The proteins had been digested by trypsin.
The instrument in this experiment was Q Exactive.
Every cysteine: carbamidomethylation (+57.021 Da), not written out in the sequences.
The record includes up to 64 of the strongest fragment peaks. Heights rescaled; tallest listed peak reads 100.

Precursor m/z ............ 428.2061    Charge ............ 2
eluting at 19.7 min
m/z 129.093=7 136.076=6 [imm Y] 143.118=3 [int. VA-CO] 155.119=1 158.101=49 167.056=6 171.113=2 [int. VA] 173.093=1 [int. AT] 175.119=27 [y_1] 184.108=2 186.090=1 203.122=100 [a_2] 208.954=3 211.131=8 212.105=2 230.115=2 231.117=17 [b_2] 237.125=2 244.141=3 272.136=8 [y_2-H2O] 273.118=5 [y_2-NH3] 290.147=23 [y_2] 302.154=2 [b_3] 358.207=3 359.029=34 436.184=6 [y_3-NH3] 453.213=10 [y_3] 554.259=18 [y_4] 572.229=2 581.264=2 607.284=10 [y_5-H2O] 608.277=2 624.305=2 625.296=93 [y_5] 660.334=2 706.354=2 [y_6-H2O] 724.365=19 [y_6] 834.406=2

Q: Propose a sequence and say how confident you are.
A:
- MVATYN[Deamidated]R	firm, 99%

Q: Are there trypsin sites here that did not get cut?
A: No.

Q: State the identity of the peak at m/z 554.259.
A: m/z 554.259 is identified as y_4, representing the last 4 residues (TYNR), charge 1+.

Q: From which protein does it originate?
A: Small ribosomal subunit protein uS4 (rpsD, Q57DS5), residues 175 to 181.

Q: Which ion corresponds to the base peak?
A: m/z 203.122: a_2, the first 2 residues (MV), charge 1+, minus CO.